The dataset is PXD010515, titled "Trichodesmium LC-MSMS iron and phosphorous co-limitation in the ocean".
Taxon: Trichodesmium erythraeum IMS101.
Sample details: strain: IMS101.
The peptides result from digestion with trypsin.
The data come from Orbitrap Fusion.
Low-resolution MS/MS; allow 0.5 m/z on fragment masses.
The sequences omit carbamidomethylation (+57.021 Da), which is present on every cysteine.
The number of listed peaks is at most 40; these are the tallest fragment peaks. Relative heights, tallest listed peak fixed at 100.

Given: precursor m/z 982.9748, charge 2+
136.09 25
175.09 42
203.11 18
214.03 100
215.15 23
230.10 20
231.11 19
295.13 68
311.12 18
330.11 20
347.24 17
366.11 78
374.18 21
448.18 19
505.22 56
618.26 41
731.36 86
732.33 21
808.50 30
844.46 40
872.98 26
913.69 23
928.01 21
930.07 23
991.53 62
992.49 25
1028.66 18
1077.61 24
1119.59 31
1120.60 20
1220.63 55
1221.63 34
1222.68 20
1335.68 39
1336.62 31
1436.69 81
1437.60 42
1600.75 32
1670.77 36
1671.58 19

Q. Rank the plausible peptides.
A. FM[Oxidation]AYTDTQFILLGTGDR
Chance of being right: 99%

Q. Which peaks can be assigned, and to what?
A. immonium Y = 136.09, y(1)+ = 175.09, b(2)+ = 295.13, y(3)-NH3+ = 330.11, y(3)+ = 347.24, b(3)+ = 366.11, y(4)+ = 448.18, y(5)+ = 505.22, y(6)+ = 618.26, y(7)+ = 731.36, y(7)+ isotope = 732.33, y(8)+ = 844.46, y(9)+ = 991.53, y(9)+ isotope = 992.49, y(10)+ = 1119.59, y(10)+ isotope = 1120.60, y(11)+ = 1220.63, y(11)+ isotope = 1221.63, y(12)+ = 1335.68, y(12)+ isotope = 1336.62, y(13)+ = 1436.69, y(13)+ isotope = 1437.60, b(14)-H2O+ = 1600.75, y(15)+ = 1670.77, y(15)+ isotope = 1671.58

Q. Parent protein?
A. Glycogen synthase (glgA, Q113E3), residues 297 to 313.

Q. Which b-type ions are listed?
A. b2 and b3.

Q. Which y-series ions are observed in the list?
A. y1, y3, y4, y5, y6, y7, y8, y9, y10, y11, y12, y13 and y15.

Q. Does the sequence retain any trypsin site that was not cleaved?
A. None.